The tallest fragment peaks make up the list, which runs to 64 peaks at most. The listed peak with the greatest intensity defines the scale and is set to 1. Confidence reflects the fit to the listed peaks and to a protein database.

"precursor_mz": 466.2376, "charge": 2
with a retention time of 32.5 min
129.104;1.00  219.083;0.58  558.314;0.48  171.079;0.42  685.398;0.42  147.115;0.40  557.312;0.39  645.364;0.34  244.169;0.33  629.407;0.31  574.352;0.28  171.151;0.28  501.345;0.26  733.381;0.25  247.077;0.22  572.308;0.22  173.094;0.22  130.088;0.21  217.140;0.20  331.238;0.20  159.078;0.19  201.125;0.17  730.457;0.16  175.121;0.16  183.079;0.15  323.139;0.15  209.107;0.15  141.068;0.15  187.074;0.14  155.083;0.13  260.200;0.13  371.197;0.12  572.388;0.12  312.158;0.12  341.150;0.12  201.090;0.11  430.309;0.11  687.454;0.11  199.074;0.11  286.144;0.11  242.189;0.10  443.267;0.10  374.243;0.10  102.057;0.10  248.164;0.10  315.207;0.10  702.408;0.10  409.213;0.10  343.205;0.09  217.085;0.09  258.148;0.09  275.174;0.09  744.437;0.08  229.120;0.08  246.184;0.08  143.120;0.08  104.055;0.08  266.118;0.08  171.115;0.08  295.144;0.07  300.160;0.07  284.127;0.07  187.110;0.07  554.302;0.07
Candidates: {"DMIEQAPK": "99%"}
PTMs: none | Formula: C39H66N10O14S | Monoisotopic mass: 930.4481 Da | Matched intensity: 34% | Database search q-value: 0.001 | Precursor neutral mass: 930.461 Da | Residues whose order the peaks leave open: D1-M2
Identified fragments: 147.12 y1+ +K, 244.17 y2+ +P, 315.21 y3+ +A, 443.27 y4+ +Q, 572.31 y5+ +E, 685.40 y6+ +I, 343.21 y6++, 247.08 b2+ +DM, 129.10 y1-H2O+, 130.09 y1-NH3+, 554.30 y5-H2O+, 219.08 a2+, 371.20 internal IEQ, 102.06 E immonium, 104.06 M immonium

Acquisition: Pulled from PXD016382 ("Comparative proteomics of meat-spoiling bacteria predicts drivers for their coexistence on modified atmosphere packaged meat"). Sample conditions: material: bacterial cells; medium: meat simulation medium; time: exponential growth phase. The digesting enzyme was trypsin. Acquired on Q Exactive HF-X with HCD.